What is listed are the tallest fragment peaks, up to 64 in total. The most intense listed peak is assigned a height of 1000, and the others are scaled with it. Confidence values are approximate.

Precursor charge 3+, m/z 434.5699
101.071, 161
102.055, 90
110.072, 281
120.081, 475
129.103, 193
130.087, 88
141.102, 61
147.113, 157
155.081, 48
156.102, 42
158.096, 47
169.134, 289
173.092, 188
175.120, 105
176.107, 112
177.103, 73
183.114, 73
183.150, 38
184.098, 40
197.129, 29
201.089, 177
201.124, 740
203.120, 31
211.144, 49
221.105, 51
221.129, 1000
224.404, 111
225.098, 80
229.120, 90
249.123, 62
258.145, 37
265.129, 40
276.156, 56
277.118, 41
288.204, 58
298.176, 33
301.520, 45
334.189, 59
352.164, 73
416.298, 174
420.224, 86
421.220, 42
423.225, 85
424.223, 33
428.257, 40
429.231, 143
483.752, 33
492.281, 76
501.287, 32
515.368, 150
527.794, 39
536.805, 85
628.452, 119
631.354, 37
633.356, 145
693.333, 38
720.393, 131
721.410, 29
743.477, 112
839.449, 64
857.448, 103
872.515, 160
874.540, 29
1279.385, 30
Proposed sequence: TFPVHSPIFEK
Probability correct: 99%
Other candidates: none
Modified residues: none
Precursor mass error: +4.8 ppm
Explained intensity: 45%
Species: Streptomyces peucetius
Neutral mass: 1300.688 Da
Order not fixed by the main ion series: T1-F2, P3-V4, P7-I8
What each peak is:
| m/z | ion |
|---|---|
| 102.055 | immonium E |
| 110.072 | immonium H |
| 120.081 | immonium F |
| 129.103 | y1-H2O |
| 130.087 | y1-NH3 |
| 147.113 | y1 |
| 221.129 | a2 |
| 249.123 | b2 |
| 258.145 | y2-H2O |
| 276.156 | y2 |
| 298.176 | int. SPI |
| 334.189 | int. PVH |
| 420.224 | y7-H2O²⁺ |
| 421.220 | int. PVHS |
| 423.225 | y3 |
| 429.231 | y7²⁺ |
| 631.354 | int. PVHSPI |
| 633.356 | y5 |
| 720.393 | y6 |
| 839.449 | y7-H2O |
| 857.448 | y7 |

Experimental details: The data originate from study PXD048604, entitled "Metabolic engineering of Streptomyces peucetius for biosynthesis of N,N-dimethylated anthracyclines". Sample source (organism): Streptomyces peucetius subsp. caesius. Proteolytic enzyme: trypsin. The instrument was Q Exactive HF, and the fragmentation method was HCD.